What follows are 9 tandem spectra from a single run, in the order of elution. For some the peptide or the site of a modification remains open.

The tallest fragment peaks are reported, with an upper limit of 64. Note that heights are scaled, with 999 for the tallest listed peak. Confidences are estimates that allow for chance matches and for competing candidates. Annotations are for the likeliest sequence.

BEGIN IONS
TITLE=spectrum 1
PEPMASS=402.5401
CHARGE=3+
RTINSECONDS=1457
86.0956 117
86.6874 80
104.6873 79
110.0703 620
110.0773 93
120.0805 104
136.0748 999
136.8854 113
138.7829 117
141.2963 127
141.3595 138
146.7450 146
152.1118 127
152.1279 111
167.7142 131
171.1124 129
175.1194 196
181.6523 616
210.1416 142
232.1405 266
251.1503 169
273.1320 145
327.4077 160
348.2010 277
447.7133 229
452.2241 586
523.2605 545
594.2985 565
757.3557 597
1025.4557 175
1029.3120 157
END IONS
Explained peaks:
86.10	L/I immonium
110.07	H immonium
136.07	Y immonium
171.11	a2
175.12	y1
232.14	y2
251.15	LH internal
348.20	PLH internal
447.71	y8(2+)
452.22	y4
523.26	y5
594.30	y6
757.36	y7
Top candidate: TPLHYAAGYGR (confidence 0.99)

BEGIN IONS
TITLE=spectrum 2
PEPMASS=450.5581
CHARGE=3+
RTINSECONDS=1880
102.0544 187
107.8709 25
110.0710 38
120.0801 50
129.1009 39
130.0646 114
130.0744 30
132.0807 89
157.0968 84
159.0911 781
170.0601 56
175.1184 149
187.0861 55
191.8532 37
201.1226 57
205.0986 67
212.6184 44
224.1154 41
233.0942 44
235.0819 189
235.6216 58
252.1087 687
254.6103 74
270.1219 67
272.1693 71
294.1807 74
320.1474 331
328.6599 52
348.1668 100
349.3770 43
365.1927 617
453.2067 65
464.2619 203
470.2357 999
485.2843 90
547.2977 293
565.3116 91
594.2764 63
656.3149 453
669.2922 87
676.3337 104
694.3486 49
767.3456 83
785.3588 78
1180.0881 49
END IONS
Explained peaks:
102.05	E immonium
110.07	H immonium
159.09	W immonium
175.12	y1
201.12	VT internal
224.12	a2
235.08	b2-NH3
235.62	y4(2+)
252.11	b2
272.17	y2
320.15	y5-NH3(2+)
328.66	y5(2+)
348.17	b3-NH3
365.19	b3
453.21	y4-NH3
464.26	b4
470.24	y4
547.30	b5-H2O
565.31	b5
656.31	y5
676.33	b6-H2O
694.35	b6
767.35	y6-H2O
785.36	y6
Top candidate: NHIVTEWDT(-h2o)PR (confidence 0.55) or NHIVTEWD(-h2o)TPR (confidence 0.35)

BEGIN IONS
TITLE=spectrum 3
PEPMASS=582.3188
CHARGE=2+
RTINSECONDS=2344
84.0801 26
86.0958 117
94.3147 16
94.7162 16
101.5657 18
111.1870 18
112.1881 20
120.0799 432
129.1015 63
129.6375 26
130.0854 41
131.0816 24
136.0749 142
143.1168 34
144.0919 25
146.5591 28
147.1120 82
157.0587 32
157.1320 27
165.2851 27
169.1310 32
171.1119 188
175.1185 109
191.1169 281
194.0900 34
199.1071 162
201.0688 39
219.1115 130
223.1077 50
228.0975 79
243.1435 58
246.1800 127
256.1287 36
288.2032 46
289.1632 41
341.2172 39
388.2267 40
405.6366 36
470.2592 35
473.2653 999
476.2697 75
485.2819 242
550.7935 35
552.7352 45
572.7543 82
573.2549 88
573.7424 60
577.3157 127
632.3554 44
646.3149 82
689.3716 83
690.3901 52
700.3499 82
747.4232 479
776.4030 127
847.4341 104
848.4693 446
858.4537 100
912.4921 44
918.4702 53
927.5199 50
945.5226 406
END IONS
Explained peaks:
84.08	K-NH3 immonium
86.10	L/I immonium
120.08	F immonium
129.10	y1-H2O
130.09	y1-NH3
143.12	GL-CO internal
147.11	y1
171.11	GL internal
191.12	a2
199.11	PT internal
219.11	b2
246.18	y2
256.13	PTG internal
289.16	y5(2+)
470.26	PTGLT internal
473.27	y9(2+)
476.27	y4
577.32	y5
747.42	y7
848.47	y8
927.52	y9-H2O
945.52	y9
Top candidate: FAPTGLTTEVK (confidence 0.99)

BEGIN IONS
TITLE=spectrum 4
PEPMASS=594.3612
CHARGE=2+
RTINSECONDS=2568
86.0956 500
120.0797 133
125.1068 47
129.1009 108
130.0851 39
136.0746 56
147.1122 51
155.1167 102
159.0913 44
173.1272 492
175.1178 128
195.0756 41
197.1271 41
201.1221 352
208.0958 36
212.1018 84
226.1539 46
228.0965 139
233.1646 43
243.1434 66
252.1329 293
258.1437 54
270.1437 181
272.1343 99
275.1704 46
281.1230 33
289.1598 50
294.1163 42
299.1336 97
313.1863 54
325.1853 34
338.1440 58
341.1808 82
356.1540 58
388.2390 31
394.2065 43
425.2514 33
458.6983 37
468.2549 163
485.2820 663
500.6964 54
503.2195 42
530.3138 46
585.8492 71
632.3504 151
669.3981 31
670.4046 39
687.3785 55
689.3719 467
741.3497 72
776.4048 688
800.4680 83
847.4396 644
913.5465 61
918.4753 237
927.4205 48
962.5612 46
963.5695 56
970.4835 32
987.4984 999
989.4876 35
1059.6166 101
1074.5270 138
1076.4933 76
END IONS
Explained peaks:
86.10	L/I immonium
120.08	F immonium
129.10	y1-H2O
130.09	y1-NH3
147.11	y1
226.15	b2
258.14	y2-NH3
275.17	y2
313.19	b3
530.31	y10(2+)
585.85	precursor-NH3(2+)
687.38	b7
800.47	b8
913.55	b9
962.56	y9
1059.62	y10
Top candidate: KPSVAGFLLQK (confidence 0.80)

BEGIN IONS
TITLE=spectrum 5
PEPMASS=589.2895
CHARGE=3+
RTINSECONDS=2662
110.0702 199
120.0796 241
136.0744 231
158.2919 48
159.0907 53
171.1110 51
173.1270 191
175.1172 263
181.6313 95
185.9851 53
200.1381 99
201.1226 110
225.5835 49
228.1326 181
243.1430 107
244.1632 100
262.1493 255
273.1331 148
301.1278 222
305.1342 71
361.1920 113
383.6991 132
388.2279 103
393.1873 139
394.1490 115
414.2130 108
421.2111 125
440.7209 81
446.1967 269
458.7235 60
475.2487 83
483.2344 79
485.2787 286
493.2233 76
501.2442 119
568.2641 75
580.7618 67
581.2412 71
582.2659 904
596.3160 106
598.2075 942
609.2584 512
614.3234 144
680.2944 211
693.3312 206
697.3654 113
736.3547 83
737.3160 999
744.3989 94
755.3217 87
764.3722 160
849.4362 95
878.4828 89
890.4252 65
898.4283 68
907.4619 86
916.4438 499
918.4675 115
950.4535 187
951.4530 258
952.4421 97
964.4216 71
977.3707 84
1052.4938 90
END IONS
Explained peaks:
110.07	H immonium
136.07	Y immonium
171.11	GL internal
173.13	LS-CO internal
175.12	y1
201.12	LS internal
228.13	GGL internal
262.15	y2
273.13	a2
301.13	b2
305.13	y5(2+)
414.21	b3
421.21	b8-H2O(2+)
446.20	y4
458.72	b9(2+)
483.23	b4-H2O
501.24	b4
596.32	b5-H2O
609.26	y5
614.32	b5
680.29	y6
697.37	b6-H2O
737.32	y7
898.43	b9-H2O
916.44	b9
Top candidate: HYLSLTSGGLGAYSD(-h2o)SR (confidence 0.55) or HYLSLTSGGLGAYS(-h2o)DSR (confidence 0.35)

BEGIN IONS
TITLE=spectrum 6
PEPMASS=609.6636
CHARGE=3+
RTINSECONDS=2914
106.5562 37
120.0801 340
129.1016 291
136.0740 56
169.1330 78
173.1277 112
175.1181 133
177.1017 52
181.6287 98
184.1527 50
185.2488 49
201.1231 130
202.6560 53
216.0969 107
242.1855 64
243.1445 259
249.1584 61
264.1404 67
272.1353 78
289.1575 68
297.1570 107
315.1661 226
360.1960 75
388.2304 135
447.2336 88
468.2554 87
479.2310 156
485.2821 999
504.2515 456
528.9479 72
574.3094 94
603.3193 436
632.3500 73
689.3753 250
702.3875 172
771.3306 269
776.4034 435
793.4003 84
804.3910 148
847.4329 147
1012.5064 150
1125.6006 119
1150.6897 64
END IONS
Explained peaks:
120.08	F immonium
175.12	y1
242.19	b2
360.20	y3
447.23	y4
504.25	y5
603.32	y6
702.39	y7
793.40	y16(2+)
1012.51	b10
1125.60	b11
Top candidate: LKPPGEFGADIVVGSGQR (confidence 0.90)

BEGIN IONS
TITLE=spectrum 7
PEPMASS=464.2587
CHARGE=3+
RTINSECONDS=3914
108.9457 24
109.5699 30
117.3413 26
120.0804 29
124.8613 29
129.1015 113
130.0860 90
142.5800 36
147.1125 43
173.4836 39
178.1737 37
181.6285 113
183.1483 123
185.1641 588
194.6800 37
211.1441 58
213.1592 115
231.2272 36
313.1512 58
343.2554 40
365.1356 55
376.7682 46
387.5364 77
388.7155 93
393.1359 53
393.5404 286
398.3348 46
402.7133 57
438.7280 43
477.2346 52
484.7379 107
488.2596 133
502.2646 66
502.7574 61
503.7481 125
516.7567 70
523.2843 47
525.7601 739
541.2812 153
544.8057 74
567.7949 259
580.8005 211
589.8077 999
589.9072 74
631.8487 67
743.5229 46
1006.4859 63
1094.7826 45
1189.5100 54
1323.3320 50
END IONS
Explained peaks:
129.10	y1-H2O
130.09	y1-NH3
147.11	y1
185.16	a2
213.16	b2
393.54	y12(3+)
484.74	y10(2+)
541.28	y11(2+)
580.80	y12-H2O(2+)
589.81	y12(2+)
Top candidate: LVPLLTEAGAIAGK with a calcium ion in place of two protons (+37.947 Da); the site is not settled (confidence 0.40)

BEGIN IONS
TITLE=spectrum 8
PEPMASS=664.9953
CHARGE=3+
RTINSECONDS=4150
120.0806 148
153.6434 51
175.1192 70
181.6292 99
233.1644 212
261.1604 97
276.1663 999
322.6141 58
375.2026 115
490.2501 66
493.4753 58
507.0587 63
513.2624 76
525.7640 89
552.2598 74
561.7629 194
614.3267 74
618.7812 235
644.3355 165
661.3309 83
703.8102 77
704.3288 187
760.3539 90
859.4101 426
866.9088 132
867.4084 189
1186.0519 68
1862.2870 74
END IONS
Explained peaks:
120.08	F immonium
175.12	y1
233.16	a2
261.16	b2
276.17	y2
375.20	b3
644.34	y6
703.81	y13(2+)
760.35	y14(2+)
866.91	y16(2+)
867.41	y16(2+) isotope
Top candidate: IFNVLGEPVDNLGPVDTR and a calcium ion in place of two protons (+37.947 Da), position not fixed by the fragments (confidence 0.40)

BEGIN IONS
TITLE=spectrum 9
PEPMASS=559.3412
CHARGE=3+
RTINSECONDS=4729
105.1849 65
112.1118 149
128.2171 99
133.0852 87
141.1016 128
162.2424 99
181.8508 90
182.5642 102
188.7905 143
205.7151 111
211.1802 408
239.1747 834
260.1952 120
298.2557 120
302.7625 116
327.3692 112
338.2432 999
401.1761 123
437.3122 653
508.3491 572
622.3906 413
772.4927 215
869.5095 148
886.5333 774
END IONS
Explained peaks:
211.18	a2
239.17	b2
260.20	y2
338.24	b3
401.18	ANTN internal
437.31	b4
508.35	b5
622.39	b6
772.49	y7
869.51	y8-NH3
886.53	y8
Top candidate: (+26)-VLVVANPANTNALILK (confidence 0.90)

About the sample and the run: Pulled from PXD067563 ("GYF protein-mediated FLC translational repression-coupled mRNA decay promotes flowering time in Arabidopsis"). Species sampled: Arabidopsis thaliana. The sample: material: seedlings; time: 1 week old; genotype: wild type; treatment: GFP-Trap pull-down; extract: GFP-Trap immunoprecipitate, on-bead digest. Proteolysis: trypsin. For these measurements the instrument was Orbitrap Eclipse and fragmentation was done by HCD.